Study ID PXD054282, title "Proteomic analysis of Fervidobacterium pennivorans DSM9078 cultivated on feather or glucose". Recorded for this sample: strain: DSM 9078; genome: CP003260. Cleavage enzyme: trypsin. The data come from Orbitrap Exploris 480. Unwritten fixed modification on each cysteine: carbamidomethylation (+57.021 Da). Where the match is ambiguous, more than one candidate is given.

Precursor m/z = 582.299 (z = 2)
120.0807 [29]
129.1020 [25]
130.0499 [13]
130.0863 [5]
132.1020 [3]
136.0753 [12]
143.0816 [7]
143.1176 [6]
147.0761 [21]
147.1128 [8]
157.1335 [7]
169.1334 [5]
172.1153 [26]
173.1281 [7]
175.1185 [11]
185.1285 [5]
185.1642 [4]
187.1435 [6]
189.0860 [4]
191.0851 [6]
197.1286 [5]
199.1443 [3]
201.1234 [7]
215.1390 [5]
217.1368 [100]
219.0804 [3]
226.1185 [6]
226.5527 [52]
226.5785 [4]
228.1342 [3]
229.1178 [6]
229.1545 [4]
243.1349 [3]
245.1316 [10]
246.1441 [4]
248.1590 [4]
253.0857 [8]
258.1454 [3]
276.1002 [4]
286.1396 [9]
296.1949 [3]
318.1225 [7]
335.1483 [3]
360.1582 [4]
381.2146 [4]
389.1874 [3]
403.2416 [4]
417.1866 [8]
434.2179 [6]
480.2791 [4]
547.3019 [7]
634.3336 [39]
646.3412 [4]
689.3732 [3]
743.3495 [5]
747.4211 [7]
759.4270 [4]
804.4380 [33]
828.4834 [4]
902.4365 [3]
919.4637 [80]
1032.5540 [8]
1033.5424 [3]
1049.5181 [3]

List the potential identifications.
MIDGISLVCR
Assignment confidence: 0.99

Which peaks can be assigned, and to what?
173.1281: internal IS-CO, 175.1185: y1, 201.1234: internal IS, 217.1368: a2, 229.1178: internal ID, 245.1316: b2, 258.1454: internal GIS, 286.1396: internal IDG, 318.1225: y2-NH3, 335.1483: y2, 360.1582: b3, 434.2179: y3, 547.3019: y4, 634.3336: y5, 747.4211: y6, 804.4380: y7, 902.4365: y8-NH3, 919.4637: y8, 1032.5540: y9

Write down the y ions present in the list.
y1, y2, y3, y4, y5, y6, y7, y8 and y9.

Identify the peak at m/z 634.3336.
The m/z 634.3336 peak is y5, meaning the last 5 residues (SLVCR), charge 1+.

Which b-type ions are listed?
b2 and b3.